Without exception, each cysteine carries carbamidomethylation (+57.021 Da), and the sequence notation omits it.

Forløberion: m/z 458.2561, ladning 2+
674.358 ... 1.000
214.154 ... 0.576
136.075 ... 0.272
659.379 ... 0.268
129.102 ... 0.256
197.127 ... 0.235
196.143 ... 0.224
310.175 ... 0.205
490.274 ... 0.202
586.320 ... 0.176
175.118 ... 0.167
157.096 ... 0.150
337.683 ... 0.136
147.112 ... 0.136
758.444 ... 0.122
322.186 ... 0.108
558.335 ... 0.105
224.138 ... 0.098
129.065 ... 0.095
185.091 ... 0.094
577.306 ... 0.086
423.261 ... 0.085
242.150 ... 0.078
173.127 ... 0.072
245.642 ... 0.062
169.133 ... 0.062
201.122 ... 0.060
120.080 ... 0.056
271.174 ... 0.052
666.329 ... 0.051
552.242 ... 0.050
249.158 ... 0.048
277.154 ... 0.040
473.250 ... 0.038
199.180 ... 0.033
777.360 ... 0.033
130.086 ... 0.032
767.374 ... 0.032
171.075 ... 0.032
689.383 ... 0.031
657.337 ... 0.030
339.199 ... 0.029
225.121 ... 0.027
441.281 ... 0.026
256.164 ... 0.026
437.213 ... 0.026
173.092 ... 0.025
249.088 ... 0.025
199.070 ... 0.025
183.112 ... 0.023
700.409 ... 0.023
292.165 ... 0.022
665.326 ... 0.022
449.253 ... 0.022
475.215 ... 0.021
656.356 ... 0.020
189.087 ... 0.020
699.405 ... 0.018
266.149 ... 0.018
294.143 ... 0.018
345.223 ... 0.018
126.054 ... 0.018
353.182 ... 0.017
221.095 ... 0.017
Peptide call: QIPSPAFR
Confidence in the match: very strong, 98%
Modifications: none | Molecular formula: C42H66N12O11 | Precursor mass error: +0.3 ppm | Cleavages seen: 5 of 7 | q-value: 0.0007 | Species: Caenorhabditis elegans | Stretches of unproven order: Q1-I2, P5-A6
Explained peaks:
  120.080 Imm-F
  157.096 int. PS-CO
  175.118 y1
  185.091 int. PS
  214.154 a2
  224.138 b2-H2O
  225.121 b2-NH3
  242.150 b2
  245.642 y4++
  322.186 y2
  337.683 y6++
  339.199 b3
  353.182 int. PSPA
  449.253 precursor-H2O++
  473.250 y4-NH3
  490.274 y4
  577.306 y5
  657.337 y6-NH3
  674.358 y6

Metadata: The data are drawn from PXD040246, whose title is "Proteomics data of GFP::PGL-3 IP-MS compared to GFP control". Sample source (organism): Caenorhabditis elegans. The sample: material: embryos; treatment: heat stress (26 °C); extract: GFP-Trap immunoprecipitation. Proteolysis was carried out with trypsin. Tandem mass spectra were obtained on Orbitrap Exploris 480 by means of HCD fragmentation.